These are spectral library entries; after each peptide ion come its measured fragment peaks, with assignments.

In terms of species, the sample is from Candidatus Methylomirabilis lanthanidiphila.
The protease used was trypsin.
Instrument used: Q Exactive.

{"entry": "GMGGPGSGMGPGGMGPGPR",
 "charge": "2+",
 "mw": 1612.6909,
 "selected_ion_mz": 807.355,
 "mz": [127.087, 136.076, 155.082, 161.074, 173.129, 175.119, 178.053, 183.113, 201.124, 210.026, 212.103, 215.139, 242.113, 249.098, 257.197, 266.125, 269.124, 286.087, 299.135, 316.162, 324.167, 343.207, 354.177, 362.182, 380.193, 397.222, 426.246, 439.179, 468.223, 469.190, 483.268, 490.242, 526.205, 543.337, 583.230, 586.370, 614.309, 657.402, 669.320, 671.328, 714.270, 728.350, 772.438, 790.381, 825.406, 882.426, 935.480, 992.512, 1013.465, 1070.485, 1090.515, 1097.510, 1107.548, 1157.526, 1214.533, 1215.552, 1218.577, 1235.601, 1293.611, 1311.593, 1372.659, 1425.642, 1596.769, 1614.825],
 "y": [4.10, 6.65, 7.57, 4.54, 9.42, 17.46, 7.84, 6.55, 8.07, 7.73, 4.75, 5.56, 6.77, 4.43, 8.33, 10.40, 4.43, 4.63, 5.41, 4.79, 5.19, 7.97, 6.38, 15.76, 29.39, 6.53, 10.96, 4.35, 4.72, 4.91, 18.20, 4.71, 12.39, 7.57, 7.10, 5.19, 5.65, 19.03, 6.45, 8.23, 6.48, 4.83, 5.58, 6.73, 59.67, 100.00, 4.58, 29.69, 30.57, 81.84, 4.73, 5.82, 53.52, 30.44, 12.32, 6.33, 15.41, 28.10, 9.72, 42.43, 17.66, 5.35, 14.70, 22.01],
 "ann": ["internal GP-CO", "", "internal GP", "a2", "", "y1", "", "", "", "", "internal GGP", "", "internal PGS", "", "", "", "internal GGPG", "", "internal GPGS", "", "", "", "", "", "", "", "y4", "b6-H2O", "", "", "y5", "", "b7-H2O", "", "b8-H2O", "", "y6", "", "", "y7", "b9-H2O", "y8", "", "", "y9", "y10", "", "", "y11", "y12", "", "", "", "y13", "y14", "", "", "", "", "y15", "", "y17", "", ""]}
Match probability: 0.99

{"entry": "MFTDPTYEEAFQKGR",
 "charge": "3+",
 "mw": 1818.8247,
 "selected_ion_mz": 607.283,
 "mz": [120.076, 129.102, 132.081, 136.076, 147.113, 171.113, 173.092, 175.119, 181.097, 183.076, 183.149, 187.144, 197.128, 199.108, 201.124, 206.100, 212.103, 215.139, 232.140, 242.150, 249.161, 251.122, 252.098, 258.109, 259.123, 279.118, 285.228, 292.129, 311.171, 317.175, 325.186, 339.166, 341.110, 360.235, 373.219, 488.297, 499.300, 564.278, 611.327, 616.319, 635.366, 685.401, 698.387, 706.402, 724.410, 729.403, 795.451, 800.428, 807.404, 835.441, 857.470, 871.465, 880.472, 936.446, 964.489, 972.405, 999.549, 1013.555, 1127.547, 1128.564, 1214.659, 1228.597, 1325.635, 1706.878],
 "y": [66.65, 66.94, 14.76, 89.16, 10.80, 48.02, 11.41, 56.54, 11.19, 12.54, 17.07, 14.88, 15.70, 15.73, 10.35, 34.28, 17.37, 10.31, 27.61, 10.39, 23.23, 86.23, 11.38, 17.02, 18.79, 13.27, 20.83, 10.46, 22.88, 13.16, 12.84, 12.79, 12.78, 19.59, 27.78, 13.22, 23.79, 10.64, 19.41, 52.25, 13.89, 43.33, 29.76, 27.22, 11.98, 31.98, 13.92, 36.60, 12.22, 27.32, 29.08, 49.71, 12.59, 27.34, 49.05, 18.41, 15.30, 18.27, 28.42, 19.58, 13.95, 23.96, 100.00, 12.04],
 "ann": ["", "", "", "immonium Y", "", "", "", "y1", "", "", "", "", "", "", "", "", "", "", "y2", "", "", "a2", "", "", "", "b2", "", "", "", "", "", "", "", "y3", "", "y4", "", "y9²⁺", "", "", "y5", "", "", "y6", "", "", "", "", "", "y7", "", "", "", "", "y8", "", "", "", "y9", "", "", "y10", "y11", ""]}
Match probability: 0.99

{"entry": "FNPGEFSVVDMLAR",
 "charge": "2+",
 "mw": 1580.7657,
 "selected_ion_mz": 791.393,
 "mz": [120.075, 127.087, 129.103, 136.076, 147.113, 155.081, 159.076, 169.098, 175.087, 175.119, 183.149, 185.165, 187.072, 187.144, 201.123, 210.026, 212.103, 213.160, 215.139, 217.097, 234.124, 235.107, 245.092, 246.156, 249.124, 256.129, 259.124, 262.119, 277.119, 284.124, 285.229, 317.175, 334.141, 342.145, 359.239, 399.166, 403.198, 431.192, 452.215, 490.281, 500.211, 518.221, 528.211, 545.239, 599.283, 605.308, 685.398, 704.376, 716.369, 731.391, 803.444, 844.479, 890.478, 991.541, 1037.547, 1106.573, 1148.592, 1166.594, 1223.606, 1253.652, 1302.656, 1320.667, 1368.653, 1445.676],
 "y": [43.90, 6.24, 7.44, 10.42, 5.74, 28.98, 3.07, 2.85, 3.90, 18.43, 4.02, 2.72, 3.16, 28.20, 3.77, 4.15, 3.64, 2.76, 6.55, 19.67, 5.83, 5.40, 11.28, 5.40, 2.69, 8.76, 4.41, 17.98, 2.86, 63.04, 3.47, 7.01, 3.79, 3.34, 5.47, 5.24, 13.29, 21.19, 3.29, 34.59, 7.28, 6.74, 3.63, 3.27, 4.58, 26.71, 9.84, 49.95, 3.15, 2.89, 32.52, 3.87, 77.83, 4.53, 83.64, 4.42, 3.49, 30.27, 47.22, 3.11, 5.77, 100.00, 3.20, 5.25],
 "ann": ["", "internal PG-CO", "", "", "", "internal PG", "internal GE-CO", "", "", "y1", "", "", "internal GE", "", "", "", "internal NP", "", "", "internal FS-H2O", "a2", "internal FS", "b2-NH3", "y2", "internal EF-CO", "", "", "b2", "internal EF", "internal PGE", "", "", "internal GEF", "b3-NH3", "y3", "b4-NH3", "", "internal PGEF", "", "y4", "", "internal PGEFS", "b5-NH3", "b5", "", "y5", "", "y6", "", "", "y7", "", "y8", "", "y9", "", "", "y10", "y11", "", "y12-H2O", "y12", "", ""]}
Match probability: 0.99

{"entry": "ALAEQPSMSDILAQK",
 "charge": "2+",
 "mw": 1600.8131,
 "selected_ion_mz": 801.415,
 "mz": [120.078, 129.066, 129.102, 130.086, 136.076, 147.113, 157.134, 173.092, 175.119, 185.128, 193.097, 201.087, 218.113, 221.092, 240.098, 256.165, 258.108, 258.144, 275.171, 284.197, 296.160, 311.134, 314.172, 317.175, 329.146, 346.209, 350.135, 357.214, 369.286, 385.208, 397.282, 399.197, 400.184, 402.235, 459.293, 504.252, 513.267, 518.191, 572.377, 575.289, 631.274, 665.299, 687.407, 688.375, 716.361, 744.364, 774.436, 815.397, 825.432, 905.483, 938.517, 943.449, 992.506, 1009.556, 1071.545, 1089.560, 1091.542, 1092.521, 1122.636, 1199.610, 1200.593, 1217.621, 1417.693, 1602.813],
 "y": [6.56, 5.15, 10.50, 3.09, 8.50, 7.34, 26.46, 7.78, 9.46, 39.82, 8.70, 29.52, 3.98, 8.91, 8.54, 25.98, 8.79, 4.62, 3.55, 11.02, 3.34, 4.54, 4.28, 2.94, 15.60, 11.77, 11.61, 5.43, 4.13, 13.27, 5.08, 4.23, 7.04, 4.08, 16.11, 3.56, 5.49, 9.92, 8.65, 9.05, 7.41, 3.09, 3.86, 9.90, 3.49, 6.09, 11.93, 6.56, 22.24, 5.99, 11.28, 5.98, 11.82, 12.74, 6.79, 100.00, 14.78, 12.66, 6.71, 9.03, 15.56, 3.24, 3.35, 16.72],
 "ann": ["", "", "y1-H2O", "y1-NH3", "", "y1", "a2", "internal AE-CO", "", "b2", "", "internal AE", "", "", "internal EQ-H2O", "b3", "internal EQ", "y2-NH3", "y2", "", "internal LAE-H2O", "internal AEQ-H2O", "internal LAE", "", "internal AEQ", "y3", "", "a4", "", "b4", "", "", "", "", "y4", "", "b5", "internal PSMSD", "y5", "", "internal PSMSDI", "", "y6", "", "", "", "y7", "", "", "y8", "", "", "y9", "", "y10-H2O", "y10", "", "", "", "y11-H2O", "y11-NH3", "y11", "y13", ""]}
Match probability: 0.99

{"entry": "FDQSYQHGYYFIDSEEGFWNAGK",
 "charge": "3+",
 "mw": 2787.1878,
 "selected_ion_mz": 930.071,
 "mz": [120.077, 129.102, 130.087, 136.076, 147.113, 159.092, 171.113, 175.119, 197.129, 201.124, 204.134, 210.124, 213.087, 215.139, 233.164, 235.108, 238.119, 242.150, 244.092, 259.123, 263.103, 274.103, 275.172, 283.143, 325.151, 357.178, 387.189, 389.216, 443.180, 459.218, 511.219, 575.295, 639.317, 705.269, 722.363, 754.344, 779.389, 862.386, 883.391, 906.373, 908.418, 935.387, 976.419, 984.438, 1037.473, 1081.489, 1083.485, 1095.485, 1105.475, 1123.483, 1125.521, 1126.439, 1127.471, 1180.561, 1204.540, 1222.546, 1239.529, 1271.595, 1289.530, 1335.629, 1352.609, 1372.659, 1436.602, 1453.656],
 "y": [54.64, 14.64, 6.88, 24.96, 9.84, 23.25, 5.77, 13.61, 5.84, 5.47, 11.07, 19.87, 5.60, 8.91, 6.52, 5.17, 8.80, 5.59, 6.22, 6.88, 5.84, 18.31, 10.02, 6.70, 5.68, 6.87, 7.29, 11.31, 8.96, 13.93, 6.76, 13.98, 11.00, 11.57, 5.70, 8.53, 17.21, 5.82, 6.96, 5.19, 14.22, 6.26, 16.38, 8.20, 8.95, 100.00, 9.77, 21.41, 10.77, 61.33, 8.64, 10.82, 7.76, 6.32, 7.62, 39.26, 24.43, 27.03, 23.74, 8.87, 21.90, 9.16, 14.64, 17.35],
 "ann": ["", "y1-H2O", "y1-NH3", "immonium Y", "y1", "immonium W", "", "", "", "", "y2", "", "", "", "", "a2", "", "", "", "", "b2", "", "y3", "", "", "", "", "y4", "", "", "", "y5", "", "", "y6", "", "y7", "", "", "b7", "y8", "", "", "", "y9", "", "", "", "", "", "", "", "", "", "", "", "y11", "", "b10", "", "y12", "", "b11", ""]}
Match probability: 0.99